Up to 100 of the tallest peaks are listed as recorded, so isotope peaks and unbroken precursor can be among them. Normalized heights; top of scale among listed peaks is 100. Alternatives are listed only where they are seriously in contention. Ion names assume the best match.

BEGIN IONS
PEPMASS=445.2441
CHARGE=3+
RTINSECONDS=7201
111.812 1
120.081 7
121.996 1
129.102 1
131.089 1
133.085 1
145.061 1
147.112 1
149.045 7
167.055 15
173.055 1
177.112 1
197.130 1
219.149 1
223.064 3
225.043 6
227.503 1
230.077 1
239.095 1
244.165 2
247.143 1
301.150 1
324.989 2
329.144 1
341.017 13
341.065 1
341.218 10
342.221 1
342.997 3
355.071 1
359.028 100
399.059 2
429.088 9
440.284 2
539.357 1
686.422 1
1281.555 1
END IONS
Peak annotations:
ion	m/z
y1	147.11
y2	244.17
y3	341.22
y4	440.28
y5	539.36
y6	686.42
b2	173.06
b3	230.08
b4	329.14
y1-18	129.10
a2	145.06
a4	301.15
imm F	120.08
y3 13C	342.22
Rank 1: DGGVFATFVVPPK [0.90]
Calculated mass: 1332.7078 Da | Precursor mass error: +2.0 ppm | Intensity explained: 16% | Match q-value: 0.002 | Source protein: Mitochondrial escape protein 2 (YME2, P32843) | Residues: 137-149 | Precursor neutral mass: 1332.710 Da | Residues the ladder does not order: D1-G2, F5-T7

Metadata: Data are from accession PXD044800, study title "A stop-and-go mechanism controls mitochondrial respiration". The biological material was derived from Saccharomyces cerevisiae. The sample: material: mitochondria. The protease here was trypsin. The mass spectrometer used for acquisition was Orbitrap Exploris 480.